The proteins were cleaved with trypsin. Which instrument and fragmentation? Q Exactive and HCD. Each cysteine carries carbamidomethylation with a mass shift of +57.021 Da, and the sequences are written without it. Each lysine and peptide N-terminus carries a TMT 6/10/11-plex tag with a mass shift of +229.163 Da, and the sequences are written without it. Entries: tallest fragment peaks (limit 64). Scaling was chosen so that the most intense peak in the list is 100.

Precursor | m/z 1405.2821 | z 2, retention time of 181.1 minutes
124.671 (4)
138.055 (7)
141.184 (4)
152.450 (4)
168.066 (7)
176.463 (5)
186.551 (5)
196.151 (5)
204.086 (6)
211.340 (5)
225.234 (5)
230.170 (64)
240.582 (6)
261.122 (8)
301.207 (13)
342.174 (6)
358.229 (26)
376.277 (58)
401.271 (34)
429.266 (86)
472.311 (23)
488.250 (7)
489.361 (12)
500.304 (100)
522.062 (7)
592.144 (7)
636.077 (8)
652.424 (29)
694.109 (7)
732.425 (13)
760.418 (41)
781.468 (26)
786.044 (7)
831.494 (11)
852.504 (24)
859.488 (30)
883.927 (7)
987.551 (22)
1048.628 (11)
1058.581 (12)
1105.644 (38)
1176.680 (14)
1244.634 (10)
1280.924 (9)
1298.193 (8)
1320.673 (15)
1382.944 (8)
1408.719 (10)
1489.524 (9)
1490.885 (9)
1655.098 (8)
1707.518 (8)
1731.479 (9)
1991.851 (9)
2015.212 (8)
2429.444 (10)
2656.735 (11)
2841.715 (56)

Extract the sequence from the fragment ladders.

The precursor appears at m/z 1405.2821 with charge 2+; its neutral mass is 2808.550 Da.

y ions, from the C-terminus, starting at water plus a proton (19.018):
y1 376.277: +357.259 = K(+229.16)
y2 489.361: +113.084 = L/I
y3 652.424: +163.063 = Y
y4 781.468: +129.044 = E
y5 852.504: +71.036 = A
y7 1048.628: +196.124 = maybe P + V; order not shown
y8 1105.644: +57.016 = G
y9 1176.680: +71.036 = A
End of the y ladder to MH+: 1632.88 = a stretch that the mass alone does not identify

b fragments, read from the N-terminus, starting with one proton (1.007):
b1 301.207: +300.200 = A with the terminal +229.16
b2 358.229: +57.022 = G
b3 429.266: +71.037 = A
b4 500.304: +71.038 = A
b6 760.418: +260.114 = maybe L/I + M(+15.99), or P + Y; order not shown
b7 859.488: +99.070 = V
b8 987.551: +128.063 = Q
b9 1058.581: +71.030 = A
b11 1320.673: +262.092 = maybe D + F, or M + M; order not shown

Given the precursor mass, the b ion at 1320.673 and the y ion at 1176.680 break bonds that are 313.21 apart: a stretch that the mass alone does not identify

The steps fix AGAA[260.114 Da]VQA[262.092 Da][313.21 Da]AG[196.124 Da]AEYLK, where a mass stands for residues that they leave open. Read L as L or I.

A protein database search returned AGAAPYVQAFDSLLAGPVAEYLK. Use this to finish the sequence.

PY weighs 260.116, for the gap of 260.114.
FD weighs 262.095, for the gap of 262.092.
SLL weighs 313.200, for the gap of 313.21.
PV weighs 196.121, for the gap of 196.124.
The whole peptide comes to 2808.547 Da, against 2808.550 measured.

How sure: 99%
Peak annotations: b4 at 500.304, b3 at 429.266, whole tag at 230.170, y1 at 376.277, b6 at 760.418, y8 at 1105.644, a3 at 401.271, b7 at 859.488, y3 at 652.424, b2 at 358.229, y4 at 781.468, y5 at 852.504, a4 at 472.311, b8 at 987.551, b11 at 1320.673, y9 at 1176.680, b1 at 301.207, a6 at 732.425, b9 at 1058.581, y2 at 489.361, a7 at 831.494, y7 at 1048.628, int(PY) at 261.122, int(PYVQ) at 488.250